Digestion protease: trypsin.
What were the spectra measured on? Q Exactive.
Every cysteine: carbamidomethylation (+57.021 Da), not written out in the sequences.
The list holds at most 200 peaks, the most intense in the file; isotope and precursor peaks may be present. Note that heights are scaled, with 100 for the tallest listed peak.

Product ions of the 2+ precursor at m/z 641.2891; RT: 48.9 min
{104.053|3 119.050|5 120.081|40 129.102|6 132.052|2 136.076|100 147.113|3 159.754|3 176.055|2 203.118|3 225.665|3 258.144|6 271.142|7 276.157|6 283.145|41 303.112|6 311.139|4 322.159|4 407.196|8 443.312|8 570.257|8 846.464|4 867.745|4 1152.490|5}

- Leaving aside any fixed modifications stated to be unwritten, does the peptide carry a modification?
  The answer is no.

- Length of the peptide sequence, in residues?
  Residues: 10.

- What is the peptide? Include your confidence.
  YFMNGVYMEK
Certainty: 0.99

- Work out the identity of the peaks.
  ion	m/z
immonium M	104.053
immonium F	120.081
y1-H2O	129.102
immonium Y	136.076
y1	147.113
y2-H2O	258.144
int. NGV	271.142
y2	276.157
a2	283.145
int. MNG	303.112
b2	311.139
y3	407.196
y4	570.257